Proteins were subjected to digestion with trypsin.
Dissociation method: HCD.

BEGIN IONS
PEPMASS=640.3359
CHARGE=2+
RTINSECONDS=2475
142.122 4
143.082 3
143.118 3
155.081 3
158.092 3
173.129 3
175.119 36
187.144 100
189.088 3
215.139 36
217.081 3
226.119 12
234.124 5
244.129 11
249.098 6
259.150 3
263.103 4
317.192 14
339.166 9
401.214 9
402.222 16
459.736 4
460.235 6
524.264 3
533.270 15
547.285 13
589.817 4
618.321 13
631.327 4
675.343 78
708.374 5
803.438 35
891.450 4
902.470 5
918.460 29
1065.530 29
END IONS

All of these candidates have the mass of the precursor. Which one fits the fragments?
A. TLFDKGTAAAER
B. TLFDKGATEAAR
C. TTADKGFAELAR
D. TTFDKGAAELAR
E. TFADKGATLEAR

B

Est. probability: 99%
Fragment assignments:
143.08,internal-AA
158.09,y1-NH3
175.12,y1
187.14,a2
215.14,b2
244.13,internal-DK
263.10,internal-FD
317.19,y3
402.22,y8^2+
459.74,y9^2+
524.26,y10-H2O^2+
533.27,y10^2+
547.29,y5
589.82,y11^2+
618.32,y6
631.33,p-H2O^2+
675.34,y7
803.44,y8
918.46,y9
1065.53,y10